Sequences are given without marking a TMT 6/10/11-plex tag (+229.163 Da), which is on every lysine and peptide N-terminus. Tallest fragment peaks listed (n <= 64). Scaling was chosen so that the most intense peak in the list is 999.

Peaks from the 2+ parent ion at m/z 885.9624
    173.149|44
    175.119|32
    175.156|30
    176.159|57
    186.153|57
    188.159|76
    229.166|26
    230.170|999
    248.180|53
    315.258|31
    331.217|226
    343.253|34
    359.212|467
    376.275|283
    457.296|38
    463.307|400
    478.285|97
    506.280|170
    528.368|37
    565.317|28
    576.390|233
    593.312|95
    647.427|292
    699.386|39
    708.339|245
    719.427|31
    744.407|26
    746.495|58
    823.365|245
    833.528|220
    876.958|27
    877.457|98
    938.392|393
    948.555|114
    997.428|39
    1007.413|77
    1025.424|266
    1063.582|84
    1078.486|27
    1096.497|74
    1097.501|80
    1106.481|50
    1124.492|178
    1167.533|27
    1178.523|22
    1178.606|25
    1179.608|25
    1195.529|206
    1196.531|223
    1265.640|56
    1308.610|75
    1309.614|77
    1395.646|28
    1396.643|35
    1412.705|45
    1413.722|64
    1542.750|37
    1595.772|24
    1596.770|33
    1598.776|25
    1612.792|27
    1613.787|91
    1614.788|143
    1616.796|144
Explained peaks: 230.170 = tag ion, 331.217 = a_1, 359.212 = b_1, 376.275 = y_1, 463.307 = y_2, 478.285 = a_2, 506.280 = b_2, 565.317 = a_3, 576.390 = y_3, 593.312 = b_3, 647.427 = y_4, 708.339 = b_4, 746.495 = y_5, 823.365 = b_5, 833.528 = y_6, 876.958 = parent-H2O^2, 938.392 = b_6, 948.555 = y_7, 997.428 = a_7, 1007.413 = b_7-H2O, 1025.424 = b_7, 1063.582 = y_8, 1096.497 = a_8, 1097.501 = a_8 M+1, 1106.481 = b_8-H2O, 1124.492 = b_8, 1167.533 = a_9, 1178.606 = y_9, 1179.608 = y_9 M+1, 1195.529 = b_9, 1196.531 = b_9 M+1, 1265.640 = y_10, 1308.610 = b_10, 1309.614 = b_10 M+1, 1395.646 = b_11, 1396.643 = b_11 M+1, 1412.705 = y_11
Matches: {"EFSDDDSVALSK": "very high"}
Mods: only the fixed ones | Theoretical neutral mass: 1769.9089 Da | Precursor error: +0.8 ppm | Bond coverage: 11 of 11 | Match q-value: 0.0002 | Neutral mass: 1769.910 Da

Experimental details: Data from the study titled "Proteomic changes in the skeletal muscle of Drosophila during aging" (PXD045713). Sample source (organism): Drosophila melanogaster. Recorded for this sample: run type: fraction series; strain: w1118; material: thorax (skeletal muscle), male; mixed conditions: age 1 week and 8 weeks; fraction: 1. Peptides were generated by digestion with trypsin. Spectra were recorded on Orbitrap Fusion using HCD fragmentation.